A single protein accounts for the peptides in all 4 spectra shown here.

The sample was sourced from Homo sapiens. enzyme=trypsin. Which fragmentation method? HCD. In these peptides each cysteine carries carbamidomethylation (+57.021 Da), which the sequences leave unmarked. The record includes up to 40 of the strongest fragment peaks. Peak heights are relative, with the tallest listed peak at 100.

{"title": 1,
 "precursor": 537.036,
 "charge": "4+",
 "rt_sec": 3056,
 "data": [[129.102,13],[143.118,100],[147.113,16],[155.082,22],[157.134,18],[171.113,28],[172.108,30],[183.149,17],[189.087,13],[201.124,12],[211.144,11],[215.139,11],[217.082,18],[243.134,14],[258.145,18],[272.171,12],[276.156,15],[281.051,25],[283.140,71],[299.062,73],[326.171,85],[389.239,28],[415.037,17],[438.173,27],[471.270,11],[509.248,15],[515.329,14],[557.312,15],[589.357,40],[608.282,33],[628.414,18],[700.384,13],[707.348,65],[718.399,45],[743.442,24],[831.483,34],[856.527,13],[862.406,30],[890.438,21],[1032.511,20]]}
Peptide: AVGGDHAVPLDPGQLETVLEK
ID confidence: almost certain
Other contenders: none
Peak assignments: 129.102 (y1-H2O), 143.118 (a2), 147.113 (y1), 155.082 (int. PG), 171.113 (b2), 183.149 (int. PL-CO), 201.124 (int. TV), 211.144 (int. PL), 215.139 (int. LE-CO), 243.134 (int. LE), 258.145 (y2-H2O), 276.156 (y2), 283.140 (int. PGQ), 326.171 (int. PLD), 389.239 (y3), 471.270 (y8-H2O²⁺), 557.312 (y10²⁺), 589.357 (y5), 608.282 (b7), 700.384 (y6-H2O), 707.348 (b8), 718.399 (y6), 831.483 (y7), 1032.511 (b11)

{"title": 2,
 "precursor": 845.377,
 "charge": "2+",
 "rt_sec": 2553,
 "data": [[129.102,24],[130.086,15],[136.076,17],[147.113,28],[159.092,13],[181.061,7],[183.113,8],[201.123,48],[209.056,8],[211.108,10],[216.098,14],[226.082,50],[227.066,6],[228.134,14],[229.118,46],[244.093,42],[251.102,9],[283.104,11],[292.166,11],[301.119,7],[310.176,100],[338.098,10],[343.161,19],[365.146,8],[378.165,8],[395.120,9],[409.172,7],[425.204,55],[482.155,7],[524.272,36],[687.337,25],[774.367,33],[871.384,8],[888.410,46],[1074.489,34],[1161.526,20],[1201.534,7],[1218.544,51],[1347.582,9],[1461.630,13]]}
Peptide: VQ[Deamidated]NEGSWNSYVDYK
ID confidence: highly likely
Other contenders: none
Peak assignments: 129.102 (y1-H2O), 130.086 (y1-NH3), 136.076 (imm Y), 147.113 (y1), 159.092 (imm W), 201.123 (a2), 211.108 (b2-H2O), 216.098 (int. Q[Deamidated]N-CO), 229.118 (b2), 244.093 (int. Q[Deamidated]N), 251.102 (int. SY), 292.166 (y2-H2O), 310.176 (y2), 343.161 (b3), 365.146 (int. NSY), 378.165 (int. YVD), 425.204 (y3), 524.272 (y4), 687.337 (y5), 774.367 (y6), 871.384 (y7-NH3), 888.410 (y7), 1074.489 (y8), 1161.526 (y9), 1218.544 (y10), 1347.582 (y11), 1461.630 (y12)

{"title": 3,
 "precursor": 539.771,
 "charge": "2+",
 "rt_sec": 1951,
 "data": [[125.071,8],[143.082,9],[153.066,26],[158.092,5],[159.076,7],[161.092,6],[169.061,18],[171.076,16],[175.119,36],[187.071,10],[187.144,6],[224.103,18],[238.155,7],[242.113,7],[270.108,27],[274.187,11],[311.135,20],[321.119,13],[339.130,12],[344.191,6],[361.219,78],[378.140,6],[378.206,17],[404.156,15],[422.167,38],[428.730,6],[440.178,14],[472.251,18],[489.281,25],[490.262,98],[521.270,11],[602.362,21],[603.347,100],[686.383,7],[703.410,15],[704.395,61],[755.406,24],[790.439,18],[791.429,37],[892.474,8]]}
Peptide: EGTSTLQ[Deamidated]SVR
ID confidence: almost certain
Other contenders: none
Peak assignments: 158.092 (y1-NH3), 159.076 (a2), 169.061 (b2-H2O), 175.119 (y1), 187.071 (b2), 270.108 (b3-H2O), 274.187 (y2), 344.191 (y3-NH3), 361.219 (y3), 472.251 (y4-H2O), 490.262 (y4), 603.347 (y5), 686.383 (y6-H2O), 704.395 (y6), 791.429 (y7), 892.474 (y8)

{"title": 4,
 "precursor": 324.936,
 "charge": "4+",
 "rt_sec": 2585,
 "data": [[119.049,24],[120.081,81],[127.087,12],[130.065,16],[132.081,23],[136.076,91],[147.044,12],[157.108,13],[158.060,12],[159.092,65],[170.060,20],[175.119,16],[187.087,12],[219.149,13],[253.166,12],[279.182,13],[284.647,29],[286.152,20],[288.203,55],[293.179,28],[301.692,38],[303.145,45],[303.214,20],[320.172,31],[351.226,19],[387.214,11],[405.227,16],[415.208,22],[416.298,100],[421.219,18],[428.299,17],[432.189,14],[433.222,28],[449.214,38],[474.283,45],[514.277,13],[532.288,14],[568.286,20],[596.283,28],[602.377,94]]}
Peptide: YREFVWLRK
ID confidence: almost certain
Other contenders: none
Peak assignments: 120.081 (imm F), 136.076 (imm Y), 159.092 (imm W), 286.152 (int. RE), 293.179 (y4-NH3²⁺), 301.692 (y4²⁺), 303.145 (b2-NH3), 303.214 (y2), 320.172 (b2), 351.226 (y5²⁺), 415.208 (int. REF-H2O), 416.298 (y3), 421.219 (a3), 432.189 (b3-NH3), 433.222 (int. REF), 449.214 (b3), 532.288 (int. REFV), 568.286 (a4), 596.283 (b4), 602.377 (y4)

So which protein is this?
Sorting nexin-11 (SNX11, Q9Y5W9).

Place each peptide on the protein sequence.
VQNEGSWNSYVDYK (26-39), YREFVWLRK (60-68), EGTSTLQSVR (239-248), AVGGDHAVPLDPGQLETVLEK (250-270).

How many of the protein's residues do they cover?
54 of the 270 residues, or 20%.